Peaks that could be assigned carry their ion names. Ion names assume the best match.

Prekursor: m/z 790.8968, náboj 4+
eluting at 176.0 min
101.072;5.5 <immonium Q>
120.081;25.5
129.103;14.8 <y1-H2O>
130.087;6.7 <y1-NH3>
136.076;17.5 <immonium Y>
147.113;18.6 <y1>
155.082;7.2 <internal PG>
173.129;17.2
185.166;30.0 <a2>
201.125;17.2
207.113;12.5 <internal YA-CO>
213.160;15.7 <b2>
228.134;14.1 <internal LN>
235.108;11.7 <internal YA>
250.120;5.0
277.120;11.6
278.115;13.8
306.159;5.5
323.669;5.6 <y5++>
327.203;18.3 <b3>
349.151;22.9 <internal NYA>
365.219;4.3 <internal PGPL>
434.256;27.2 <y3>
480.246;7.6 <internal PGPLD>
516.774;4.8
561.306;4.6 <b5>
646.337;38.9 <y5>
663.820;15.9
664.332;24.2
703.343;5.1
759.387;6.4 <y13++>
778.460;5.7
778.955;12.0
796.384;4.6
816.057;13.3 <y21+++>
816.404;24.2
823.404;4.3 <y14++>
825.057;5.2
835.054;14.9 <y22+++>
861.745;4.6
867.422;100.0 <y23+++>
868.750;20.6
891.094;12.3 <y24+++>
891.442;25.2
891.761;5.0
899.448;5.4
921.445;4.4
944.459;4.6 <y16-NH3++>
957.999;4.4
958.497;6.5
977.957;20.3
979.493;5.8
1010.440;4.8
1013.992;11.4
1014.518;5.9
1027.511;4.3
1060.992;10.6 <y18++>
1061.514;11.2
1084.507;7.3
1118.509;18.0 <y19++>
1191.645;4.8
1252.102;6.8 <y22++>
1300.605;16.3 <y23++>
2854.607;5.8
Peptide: VLNYAPGPLDTDMQQLARETSVDPDMRK - highly likely, 90%
Chemical formula: C134H218N38O46S2
Calculated monoisotopic mass: 3159.5329 Da
Explained intensity: 58%
Source protein: Sepiapterin reductase (SPR, P35270)
Location: 193-220
Taxon: Homo sapiens

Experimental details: The sample was prepared from Homo sapiens. Conditions of this sample: method: Q Exactive, LC-MS/MS. Protease for the digest: trypsin. Frag. method: HCD.